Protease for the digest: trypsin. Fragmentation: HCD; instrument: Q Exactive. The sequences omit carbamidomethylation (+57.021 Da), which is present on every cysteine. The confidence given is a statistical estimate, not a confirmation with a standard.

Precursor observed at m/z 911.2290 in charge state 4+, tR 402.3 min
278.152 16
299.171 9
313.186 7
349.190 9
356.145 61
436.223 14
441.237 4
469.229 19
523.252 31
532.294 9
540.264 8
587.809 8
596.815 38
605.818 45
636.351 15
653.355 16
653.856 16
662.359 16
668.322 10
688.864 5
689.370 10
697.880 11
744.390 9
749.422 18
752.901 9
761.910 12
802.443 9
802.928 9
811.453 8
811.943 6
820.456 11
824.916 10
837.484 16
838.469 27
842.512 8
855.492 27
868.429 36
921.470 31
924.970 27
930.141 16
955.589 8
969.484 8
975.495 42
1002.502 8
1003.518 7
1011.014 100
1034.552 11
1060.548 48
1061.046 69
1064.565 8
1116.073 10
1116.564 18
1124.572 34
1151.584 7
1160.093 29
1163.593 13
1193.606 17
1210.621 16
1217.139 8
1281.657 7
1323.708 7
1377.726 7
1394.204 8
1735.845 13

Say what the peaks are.
278.15 is y2; 349.19 is y3; 436.22 is y4; 523.25 is y5; 749.42 is y7; 921.47 is y9; 1034.55 is y10; 1163.59 is y11; 824.92 is y16(2+); 1735.85 is y17; 868.43 is y17(2+); 924.97 is y18(2+); 975.50 is y19(2+); 1011.01 is y20(2+); 1060.55 is y21(2+); 1124.57 is y22(2+); 1160.09 is y23(2+); 1394.20 is y27(2+); 855.49 is b8; 1210.62 is b11; 605.82 is b11(2+); 1323.71 is b12; 662.36 is b12(2+); 697.88 is b13(2+); 761.91 is b14(2+); 1002.50 is y20-17(2+); 1116.07 is y22-17(2+); 1151.58 is y23-17(2+); 837.48 is b8-18; 838.47 is b8-17; 1064.57 is b10-17; 532.29 is b10-18(2+); 1193.61 is b11-17; 596.82 is b11-18(2+); 653.36 is b12-18(2+); 1377.73 is b13-17; 689.37 is b13-17(2+); 752.90 is b14-18(2+); 802.44 is b15-18(2+); 802.93 is b15-17(2+); 299.17 is internal AQV; 313.19 is internal SKP; 356.15 is internal PEE; 469.23 is internal PEEI; 540.26 is internal PEEIA; 668.32 is internal PEEIAQ; 653.86 is b12-18(2+)+i; 1061.05 is y21(2+)+i

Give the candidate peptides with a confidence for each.
QLSKPVTTPEEIAQVATISANGDKEIGDLISSAMK
P(correct): 99%

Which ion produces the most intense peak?
m/z: 1011.014 | Ion: y20(2+) | Description: the last 20 residues (ATISANGDKEIGDLISSAMK), charge 2+

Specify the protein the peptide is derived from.
Heat shock protein 60 (TRIADDRAFT_54071, B3RR11, Trichoplax adhaerens), residues 158 to 192.

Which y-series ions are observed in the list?
y2, y3, y4, y5, y7, y9, y10, y11, y16, y17, y18, y19, y20, y21, y22, y23 and y27.

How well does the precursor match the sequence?
Computed m/z 911.2290, giving 0.0 ppm error.